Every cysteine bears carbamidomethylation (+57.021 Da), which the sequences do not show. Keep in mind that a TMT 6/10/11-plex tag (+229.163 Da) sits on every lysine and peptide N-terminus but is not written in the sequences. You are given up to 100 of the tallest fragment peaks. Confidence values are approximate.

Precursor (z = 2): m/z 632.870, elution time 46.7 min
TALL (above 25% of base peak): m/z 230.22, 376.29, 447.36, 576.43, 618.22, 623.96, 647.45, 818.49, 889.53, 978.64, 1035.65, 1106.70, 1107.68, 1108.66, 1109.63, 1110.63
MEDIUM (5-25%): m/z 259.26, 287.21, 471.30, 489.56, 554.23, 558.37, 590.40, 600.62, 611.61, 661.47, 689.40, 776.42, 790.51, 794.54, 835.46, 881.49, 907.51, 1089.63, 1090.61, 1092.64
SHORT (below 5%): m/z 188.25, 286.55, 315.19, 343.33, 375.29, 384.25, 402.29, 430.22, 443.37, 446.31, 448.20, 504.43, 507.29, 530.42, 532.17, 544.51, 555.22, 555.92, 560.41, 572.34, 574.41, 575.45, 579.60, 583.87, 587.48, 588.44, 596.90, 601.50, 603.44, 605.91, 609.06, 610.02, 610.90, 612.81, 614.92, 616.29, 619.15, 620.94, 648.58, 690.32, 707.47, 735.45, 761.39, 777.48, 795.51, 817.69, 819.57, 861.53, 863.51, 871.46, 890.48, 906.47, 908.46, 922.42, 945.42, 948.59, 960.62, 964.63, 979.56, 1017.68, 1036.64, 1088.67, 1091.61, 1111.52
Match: GPSFAEAK (high, 99%)
Molecular formula: C52[13C]8H95N11[15N]2O16; Calculated monoisotopic mass: 1263.7229 Da; Share of listed intensity explained: 46%; Bond coverage: 7 of 7; Organism: Homo sapiens; Measured neutral mass: 1263.725 Da; Order not shown by the fragments: none
Identified fragments: a1+ (259.26), b1+ (287.21), y1+ (376.29), a3+ (443.37), y2+ (447.36), y2+ isotope (448.20), b3+ (471.30), y3-H2O+ (558.37), y3+ (576.43), a4+ (590.40), parent-H2O++ (623.96), y4+ (647.45), y4+ isotope (648.58), a5+ (661.47), b5+ (689.40), b5+ isotope (690.32), y5-H2O+ (776.42), a6+ (790.51), y5+ (794.54), y5+ isotope (795.51), b6+ (818.49), b6+ isotope (819.57), a7+ (861.53), y6+ (881.49), b7+ (889.53), b7+ isotope (890.48), y7+ (978.64), y7+ isotope (979.56)

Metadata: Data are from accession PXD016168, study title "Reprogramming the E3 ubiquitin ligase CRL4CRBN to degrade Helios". Material from Homo sapiens was analysed. Protein cleavage by trypsin. Spectra were recorded on Orbitrap Fusion Lumos using CID fragmentation. Fragment tolerance: 0.5 m/z.